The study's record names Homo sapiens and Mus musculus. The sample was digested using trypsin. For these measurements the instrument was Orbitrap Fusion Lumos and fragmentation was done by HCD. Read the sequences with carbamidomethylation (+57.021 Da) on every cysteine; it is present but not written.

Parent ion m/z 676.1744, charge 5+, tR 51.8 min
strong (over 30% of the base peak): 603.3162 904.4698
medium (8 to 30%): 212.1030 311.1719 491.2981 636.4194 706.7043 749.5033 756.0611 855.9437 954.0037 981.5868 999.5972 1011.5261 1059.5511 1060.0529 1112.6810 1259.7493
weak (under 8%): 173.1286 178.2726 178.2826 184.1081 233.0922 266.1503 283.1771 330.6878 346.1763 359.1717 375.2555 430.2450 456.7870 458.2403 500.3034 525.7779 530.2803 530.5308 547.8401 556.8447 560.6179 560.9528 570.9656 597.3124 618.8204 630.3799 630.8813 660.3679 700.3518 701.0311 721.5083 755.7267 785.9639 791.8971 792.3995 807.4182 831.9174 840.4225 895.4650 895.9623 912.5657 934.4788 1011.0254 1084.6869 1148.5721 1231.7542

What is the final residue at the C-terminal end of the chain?
Lysine, symbol K.

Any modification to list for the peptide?
No, there is none to report.

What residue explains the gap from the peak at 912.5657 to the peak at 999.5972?
They sit 87.0315 apart, and that matches serine (S) (residue mass 87.0320).

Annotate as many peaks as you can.
660.3679 = y5, 330.6878 = y5++, 311.1719 = y7+++ +RD, 618.8204 = y10++ +FGT, 700.3518 = y11++ +Y, 807.4182 = y13++ +TI, 855.9437 = y14++ +P, 570.9656 = y14+++, 904.4698 = y15++ +P, 603.3162 = y15+++, 954.0037 = y16++ +V, 1011.0254 = y17++ +N, 1059.5511 = y18++ +P, 706.7043 = y18+++, 755.7267 = y19+++ +F, 636.4194 = b6, 749.5033 = b7 +I, 375.2555 = b7++, 912.5657 = b8 +Y, 456.7870 = b8++, 999.5972 = b9 +S, 500.3034 = b9++, 1112.6810 = b10 +L, 556.8447 = b10++, 1259.7493 = b11 +F, 630.3799 = b11++, 895.4650 = y15-H2O++, 895.9623 = y15-NH3++, 981.5868 = b9-H2O, 491.2981 = b9-H2O++, 547.8401 = b10-H2O++, 721.5083 = a7, 1084.6869 = a10, 1231.7542 = a11, 184.1081 = int. PN-CO, 212.1030 = int. PN, 359.1717 = int. FPN, 458.2403 = int. FPNV, 630.8813 = b11++ isotope, 756.0611 = y19+++ isotope, 1011.5261 = y17++ isotope, 1060.0529 = y18++ isotope

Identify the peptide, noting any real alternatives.
1. VVRPALIYSLFPNVPPTIYFGTRDERVEK, near certain, 99%

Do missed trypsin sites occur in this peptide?
2 missed, following R23 and R26.

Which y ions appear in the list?
y5, y7, y10, y11, y13, y14, y15, y16, y17, y18 and y19.

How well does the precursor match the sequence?
Theory gives m/z 676.1741; the error is then +0.4 ppm.